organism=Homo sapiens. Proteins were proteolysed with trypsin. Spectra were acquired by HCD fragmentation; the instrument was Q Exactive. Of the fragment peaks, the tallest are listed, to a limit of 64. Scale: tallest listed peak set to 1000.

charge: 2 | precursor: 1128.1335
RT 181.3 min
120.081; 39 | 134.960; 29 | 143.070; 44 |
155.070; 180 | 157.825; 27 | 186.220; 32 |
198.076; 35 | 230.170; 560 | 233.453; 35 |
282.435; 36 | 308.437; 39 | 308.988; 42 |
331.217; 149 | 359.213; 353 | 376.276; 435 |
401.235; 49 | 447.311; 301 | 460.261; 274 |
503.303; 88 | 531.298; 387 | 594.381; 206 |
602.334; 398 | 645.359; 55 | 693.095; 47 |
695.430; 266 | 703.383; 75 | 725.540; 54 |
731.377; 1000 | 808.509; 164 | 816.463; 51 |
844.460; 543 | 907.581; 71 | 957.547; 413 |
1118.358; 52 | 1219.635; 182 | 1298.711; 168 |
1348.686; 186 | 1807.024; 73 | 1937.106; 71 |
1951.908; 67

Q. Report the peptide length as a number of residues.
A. Length: 16 residues.

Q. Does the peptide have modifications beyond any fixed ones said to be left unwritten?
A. Yes, modified as follows: a TMT 6/10/11-plex tag on the N-terminus and a TMT 6/10/11-plex tag on K16.

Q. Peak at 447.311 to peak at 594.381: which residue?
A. Between the peaks lies a gap of 147.070, matching phenylalanine (F), for which the residue mass is 147.068.

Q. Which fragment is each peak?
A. y1 (376.276) | y2 (447.311) | y3 (594.381) | y4 (695.430) | y5 (808.509) | y6 (907.581) | y9 (1298.711) | b1 (359.213) | b2 (460.261) | b3 (531.298) | b4 (602.334) | b5 (731.377) | b6 (844.460) | b7 (957.547) | b9 (1219.635) | b10 (1348.686) | a1 (331.217) | a3 (503.303) | a5 (703.383) | a6 (816.463) | imm(F) (120.081) | tag ion (230.170)

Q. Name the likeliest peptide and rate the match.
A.
1. (tmt)-ETAAEILFDEVLTFAK(tmt) (99%)

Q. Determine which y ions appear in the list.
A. y1, y2, y3, y4, y5, y6 and y9.

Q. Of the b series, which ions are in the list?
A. b1, b2, b3, b4, b5, b6, b7, b9 and b10.

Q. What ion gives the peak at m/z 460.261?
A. m/z 460.261 is identified as b2, representing the first 2 residues (ET), charge 1+.

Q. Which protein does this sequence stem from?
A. Protein mono-ADP-ribosyltransferase PARP9 (PARP9, Q8IXQ6), residues 440 to 455.